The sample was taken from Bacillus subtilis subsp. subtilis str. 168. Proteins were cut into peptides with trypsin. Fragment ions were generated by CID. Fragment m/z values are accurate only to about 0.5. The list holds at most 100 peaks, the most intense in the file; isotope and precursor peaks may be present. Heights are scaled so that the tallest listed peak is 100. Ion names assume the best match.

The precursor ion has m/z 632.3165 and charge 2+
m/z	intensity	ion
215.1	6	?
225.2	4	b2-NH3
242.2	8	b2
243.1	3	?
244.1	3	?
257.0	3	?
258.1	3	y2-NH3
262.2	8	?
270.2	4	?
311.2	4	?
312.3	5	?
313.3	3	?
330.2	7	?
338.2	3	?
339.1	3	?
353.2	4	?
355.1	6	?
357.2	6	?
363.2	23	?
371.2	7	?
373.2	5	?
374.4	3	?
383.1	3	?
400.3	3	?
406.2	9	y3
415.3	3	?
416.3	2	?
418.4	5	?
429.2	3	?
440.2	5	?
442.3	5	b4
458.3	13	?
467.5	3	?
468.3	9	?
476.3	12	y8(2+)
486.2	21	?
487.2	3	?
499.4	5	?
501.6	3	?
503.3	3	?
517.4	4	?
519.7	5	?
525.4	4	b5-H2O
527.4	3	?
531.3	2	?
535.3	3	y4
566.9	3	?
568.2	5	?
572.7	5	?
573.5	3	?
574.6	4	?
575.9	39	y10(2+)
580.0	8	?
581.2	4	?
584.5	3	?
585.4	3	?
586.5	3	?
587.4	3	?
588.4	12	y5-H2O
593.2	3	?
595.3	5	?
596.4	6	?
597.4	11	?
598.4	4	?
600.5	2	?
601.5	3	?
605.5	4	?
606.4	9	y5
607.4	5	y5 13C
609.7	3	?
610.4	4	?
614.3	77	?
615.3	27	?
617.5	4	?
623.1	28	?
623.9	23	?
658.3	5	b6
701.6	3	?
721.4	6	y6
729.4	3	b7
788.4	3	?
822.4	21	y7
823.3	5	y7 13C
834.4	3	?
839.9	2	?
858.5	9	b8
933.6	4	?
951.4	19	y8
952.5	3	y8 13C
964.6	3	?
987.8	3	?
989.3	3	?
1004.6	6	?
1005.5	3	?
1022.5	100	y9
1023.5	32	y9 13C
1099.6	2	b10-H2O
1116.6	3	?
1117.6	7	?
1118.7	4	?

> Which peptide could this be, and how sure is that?
IKAETDAEMQK - very high, 99%

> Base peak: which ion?
The identity of the m/z 1022.5 peak is y9: the last 9 residues (AETDAEMQK), charge 1+.

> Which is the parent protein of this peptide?
Uncharacterized protein YhdX (yhdX, O07593), residues 12 to 22.